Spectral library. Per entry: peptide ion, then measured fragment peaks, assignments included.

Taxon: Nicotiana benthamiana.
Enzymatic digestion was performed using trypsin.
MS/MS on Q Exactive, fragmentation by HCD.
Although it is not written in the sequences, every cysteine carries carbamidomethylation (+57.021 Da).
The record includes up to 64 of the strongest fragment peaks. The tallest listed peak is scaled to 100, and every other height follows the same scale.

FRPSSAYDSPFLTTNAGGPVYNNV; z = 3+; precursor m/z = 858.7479
169.133 35 int(PV-CO)
173.092 19
185.092 13 int(PS)
197.128 24 int(PV)
198.075 16
215.102 24 y(2)-NH3
217.132 17 int(PF-CO)
229.092 17 int(NN)
232.128 36 y(2)
245.128 22 int(PF)
278.113 32 int(YN)
283.176 15
287.151 19 b(2)-NH3
304.177 18 b(2)
311.170 15 int(GGPV)
329.144 15 y(3)-NH3
346.170 19 y(3)
393.138 21
447.186 21 int(DSPF)
474.235 24 int(PVYN)
506.231 18 b(9)++
509.234 14 y(4)
520.239 17
545.748 23 b(10)-H2O++
554.754 27 b(10)++
580.277 14
586.333 37
614.292 17
628.288 32 b(11)++
646.333 21 b(6)
684.835 22 b(12)++
685.325 14
688.329 15 y(6)-NH3
705.355 21 y(6)
714.387 17
726.854 15
735.353 17 b(13)++
735.855 19 b(13)++ 13C
776.398 14
777.377 20 b(14)-NH3++
809.398 28 b(7)
819.404 20 y(8)
860.421 15
862.440 18
869.912 13 b(16)-NH3++
878.419 34 b(16)++
918.479 15
924.418 93 b(8)
926.411 19
926.935 15 b(18)-NH3++
993.438 39 b(9)-H2O
1011.453 100 b(9)
1025.496 15
1046.995 16
1196.576 14
1198.619 13
1227.583 19 a(11)
1255.570 90 b(11)
1328.727 20
1340.670 17
1368.656 66 b(12)
1469.702 21 b(13)
1869.863 16 b(18)
1870.872 20 b(18) 13C
Reliability: firm, 99%